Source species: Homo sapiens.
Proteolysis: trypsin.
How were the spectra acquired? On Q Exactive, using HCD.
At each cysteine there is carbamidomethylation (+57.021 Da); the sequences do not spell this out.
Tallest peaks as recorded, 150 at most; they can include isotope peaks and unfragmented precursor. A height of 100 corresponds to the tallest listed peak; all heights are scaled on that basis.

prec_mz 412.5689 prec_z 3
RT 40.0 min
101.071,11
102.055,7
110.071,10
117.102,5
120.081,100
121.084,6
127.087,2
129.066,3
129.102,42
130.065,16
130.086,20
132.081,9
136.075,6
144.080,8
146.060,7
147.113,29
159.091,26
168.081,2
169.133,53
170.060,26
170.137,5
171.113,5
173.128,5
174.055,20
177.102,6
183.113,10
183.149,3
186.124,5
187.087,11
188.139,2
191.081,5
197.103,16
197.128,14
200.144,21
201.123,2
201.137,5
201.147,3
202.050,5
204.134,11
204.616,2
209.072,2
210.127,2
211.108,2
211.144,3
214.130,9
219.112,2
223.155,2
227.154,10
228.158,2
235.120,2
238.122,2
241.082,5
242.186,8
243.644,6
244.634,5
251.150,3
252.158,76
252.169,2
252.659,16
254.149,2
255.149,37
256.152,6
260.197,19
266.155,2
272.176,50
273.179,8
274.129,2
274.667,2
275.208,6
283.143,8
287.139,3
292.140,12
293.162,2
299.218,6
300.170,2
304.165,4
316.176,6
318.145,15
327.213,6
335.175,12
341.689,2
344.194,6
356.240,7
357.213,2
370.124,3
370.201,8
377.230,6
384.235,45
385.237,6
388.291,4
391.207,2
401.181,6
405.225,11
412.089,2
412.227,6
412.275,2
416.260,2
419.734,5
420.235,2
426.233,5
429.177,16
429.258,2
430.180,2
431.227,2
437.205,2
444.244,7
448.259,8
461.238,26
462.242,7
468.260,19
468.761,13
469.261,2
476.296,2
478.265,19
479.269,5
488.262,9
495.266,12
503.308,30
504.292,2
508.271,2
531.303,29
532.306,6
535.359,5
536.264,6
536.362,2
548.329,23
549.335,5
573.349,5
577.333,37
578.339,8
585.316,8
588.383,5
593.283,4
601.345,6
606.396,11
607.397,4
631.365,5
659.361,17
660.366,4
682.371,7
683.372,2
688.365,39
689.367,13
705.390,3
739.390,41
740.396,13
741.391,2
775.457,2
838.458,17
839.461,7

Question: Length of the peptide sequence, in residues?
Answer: It contains 10 residues.

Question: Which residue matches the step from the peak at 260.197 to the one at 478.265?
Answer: The difference is 218.068, which corresponds to tryptophan (W) with dioxidation, residue mass 218.069.

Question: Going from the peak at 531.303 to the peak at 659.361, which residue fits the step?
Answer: The match is glutamine (Q): gap 128.058, residue mass 128.059.

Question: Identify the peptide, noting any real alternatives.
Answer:
- GRLGFQVW[+31.9898]LK | 90%

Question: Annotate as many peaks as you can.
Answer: [(147.113, "y1"), (260.197, "y2"), (478.265, "y3"), (577.333, "y4"), (705.390, "y5"), (214.130, "b2"), (327.213, "b3"), (384.235, "b4"), (531.303, "b5"), (266.155, "b5++"), (659.361, "b6"), (129.102, "y1-H2O"), (130.086, "y1-NH3"), (242.186, "y2-H2O"), (461.238, "y3-NH3"), (688.365, "y5-NH3"), (197.103, "b2-NH3"), (299.218, "a3"), (356.240, "a4"), (503.308, "a5"), (631.365, "a6"), (431.227, "int. VW[+31.9898]L"), (101.071, "Q immonium"), (120.081, "F immonium"), (159.091, "W immonium"), (121.084, "F immonium M+1"), (385.237, "b4 M+1"), (462.242, "y3-NH3 M+1"), (479.269, "y3 M+1"), (532.306, "b5 M+1"), (578.339, "y4 M+1"), (660.366, "b6 M+1"), (689.367, "y5-NH3 M+1")]